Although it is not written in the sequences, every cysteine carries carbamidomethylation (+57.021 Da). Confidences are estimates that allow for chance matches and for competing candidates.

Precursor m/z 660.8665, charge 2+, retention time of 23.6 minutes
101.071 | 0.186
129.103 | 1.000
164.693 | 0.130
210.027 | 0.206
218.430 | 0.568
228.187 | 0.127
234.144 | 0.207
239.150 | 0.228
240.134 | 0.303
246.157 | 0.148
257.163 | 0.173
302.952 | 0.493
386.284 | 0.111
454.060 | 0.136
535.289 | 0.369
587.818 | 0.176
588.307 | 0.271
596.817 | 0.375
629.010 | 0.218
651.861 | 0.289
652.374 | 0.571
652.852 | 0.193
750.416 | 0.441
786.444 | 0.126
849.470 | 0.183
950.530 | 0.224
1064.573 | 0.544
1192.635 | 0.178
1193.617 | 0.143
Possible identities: {"KQNTVSKGPFSK": "99%"}
Calculated mass: 1319.7197 Da; Precursor mass error: -1.0 ppm; Intensity explained: 63%; Backbone bonds with an ion: 8 of 11; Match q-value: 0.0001; Source protein: Histone acetyltransferase KAT6A (KAT6A, Q92794); Species: Homo sapiens; Order taken from the database: S6-K7, G8-F10
Peak labels:
mz,ion
101.07,immonium Q
129.10,y1-18
234.14,y2
239.15,b2-18
240.13,b2-17
257.16,b2
535.29,y5
587.82,b11^2+
588.31,y11-17^2+
596.82,y11^2+
651.86,parent-18^2+
750.42,y7
786.44,b7
849.47,y8
950.53,y9
1064.57,y10
1192.64,y11

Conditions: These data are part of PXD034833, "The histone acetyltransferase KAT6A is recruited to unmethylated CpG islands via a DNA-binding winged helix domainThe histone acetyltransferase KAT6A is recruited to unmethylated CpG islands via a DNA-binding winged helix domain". Species sampled: Homo sapiens. Peptides were produced with trypsin as the protease. Instrument: Q Exactive HF (fragmentation by HCD).